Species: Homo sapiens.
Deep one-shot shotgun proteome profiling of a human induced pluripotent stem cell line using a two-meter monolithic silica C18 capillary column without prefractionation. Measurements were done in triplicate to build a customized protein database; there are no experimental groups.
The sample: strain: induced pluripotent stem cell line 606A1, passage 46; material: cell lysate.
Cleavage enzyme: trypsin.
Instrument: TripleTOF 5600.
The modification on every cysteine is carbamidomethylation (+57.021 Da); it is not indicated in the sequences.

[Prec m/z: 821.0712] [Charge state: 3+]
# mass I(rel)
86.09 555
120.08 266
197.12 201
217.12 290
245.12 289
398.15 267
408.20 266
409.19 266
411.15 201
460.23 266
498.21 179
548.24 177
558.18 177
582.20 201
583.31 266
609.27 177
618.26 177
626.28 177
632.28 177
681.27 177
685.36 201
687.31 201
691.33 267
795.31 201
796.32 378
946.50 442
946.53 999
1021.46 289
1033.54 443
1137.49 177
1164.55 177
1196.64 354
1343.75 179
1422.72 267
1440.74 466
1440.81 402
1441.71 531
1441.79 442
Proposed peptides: {"CSSAFQNLLPFYSPVVEDFIK": "very likely, 90%"}
Theoretical neutral mass: 2460.2035 Da | Precursor error: -4.8 ppm | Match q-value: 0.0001 | Source protein: Protein SAAL1 (SAAL1, Q96ER3) | Residues: 430-450 | Species: Homo sapiens | Order taken from the database: C1-Q6, P10-F11, P14-K21
Peak identities:
y8	946.53
y9	1033.54
y10	1196.64
y12	1440.74
b6	681.27
b7	795.31
b9	1021.46
y12-18	1422.72
y16-17^2	946.50